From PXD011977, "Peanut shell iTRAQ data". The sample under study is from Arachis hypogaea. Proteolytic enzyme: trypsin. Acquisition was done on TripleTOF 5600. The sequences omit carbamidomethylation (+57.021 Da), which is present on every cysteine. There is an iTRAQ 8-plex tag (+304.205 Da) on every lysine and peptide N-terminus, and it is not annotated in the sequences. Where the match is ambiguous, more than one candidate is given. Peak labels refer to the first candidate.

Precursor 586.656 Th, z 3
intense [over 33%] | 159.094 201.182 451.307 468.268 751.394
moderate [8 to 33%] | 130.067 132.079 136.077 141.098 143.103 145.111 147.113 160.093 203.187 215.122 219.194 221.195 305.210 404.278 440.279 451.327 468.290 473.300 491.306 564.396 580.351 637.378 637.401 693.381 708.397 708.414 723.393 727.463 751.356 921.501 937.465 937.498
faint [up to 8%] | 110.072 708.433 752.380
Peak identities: 451.307: y1, 580.351: y2, 637.378: y3, 708.414: y4, 404.278: b1, 491.306: b2, 751.394: b4, 937.465: b5, 473.300: b2-H2O, 723.393: a4, 159.094: immonium W, 305.210: whole tag
Ranking: {"VSMEWLAGEK": "near certain, 99%"}
PTMs: only the fixed ones; Molecular formula: C65[13C]14H128N18[15N]2O22S; Share of listed intensity explained: 45%; Cleavages seen: 8 of 9; Precursor neutral mass: 1756.946 Da